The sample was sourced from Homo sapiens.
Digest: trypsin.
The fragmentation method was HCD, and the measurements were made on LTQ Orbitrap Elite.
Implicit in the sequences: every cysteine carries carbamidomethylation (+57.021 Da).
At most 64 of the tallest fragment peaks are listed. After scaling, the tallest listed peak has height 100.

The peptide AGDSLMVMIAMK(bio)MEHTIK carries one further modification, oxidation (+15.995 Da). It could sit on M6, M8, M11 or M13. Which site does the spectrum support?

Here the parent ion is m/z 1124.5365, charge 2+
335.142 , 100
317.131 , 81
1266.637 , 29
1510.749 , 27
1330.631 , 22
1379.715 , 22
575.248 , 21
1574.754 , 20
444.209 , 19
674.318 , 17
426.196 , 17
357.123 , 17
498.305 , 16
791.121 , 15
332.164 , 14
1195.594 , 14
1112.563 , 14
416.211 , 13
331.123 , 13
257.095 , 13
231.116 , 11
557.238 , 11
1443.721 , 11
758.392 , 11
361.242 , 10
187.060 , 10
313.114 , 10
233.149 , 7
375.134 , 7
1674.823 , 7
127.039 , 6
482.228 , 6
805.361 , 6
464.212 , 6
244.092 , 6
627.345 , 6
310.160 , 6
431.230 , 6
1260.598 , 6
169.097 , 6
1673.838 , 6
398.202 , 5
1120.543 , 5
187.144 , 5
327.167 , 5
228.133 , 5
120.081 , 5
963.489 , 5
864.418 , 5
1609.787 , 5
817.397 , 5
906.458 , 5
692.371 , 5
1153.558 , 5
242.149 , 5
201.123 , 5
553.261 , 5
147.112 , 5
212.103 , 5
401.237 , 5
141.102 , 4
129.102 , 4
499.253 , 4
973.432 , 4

The site is M11, and the peptide is written AGDSLMVMIAM(ox)K(bio)MEHTIK. Putting the modification on M11 matches y6 at 758.392 and y7 at 1112.563; putting it on M13 does not. The fragment evidence, b8 at 805.361, y9 at 1330.631 and y10 at 1443.721, agrees with M11 but not with M8. Placement on M11 fits b6 at 575.248, y9 at 1330.631 and y11 at 1574.754; placement on M6 does not.

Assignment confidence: 90%
Assignments:
129.102 → y1-H2O
147.112 → y1
244.092 → b3
313.114 → b4-H2O
331.123 → b4
332.164 → internal SLM
361.242 → y3
416.211 → a5
426.196 → b5-H2O
431.230 → internal SLMV
444.209 → b5
498.305 → y4
557.238 → b6-H2O
575.248 → b6
627.345 → y5
674.318 → b7
758.392 → y6
805.361 → b8
1112.563 → y7
1195.594 → y8-CH4SO
1266.637 → y9-CH4SO
1330.631 → y9
1379.715 → y10-CH4SO
1443.721 → y10
1510.749 → y11-CH4SO
1574.754 → y11
1673.838 → y12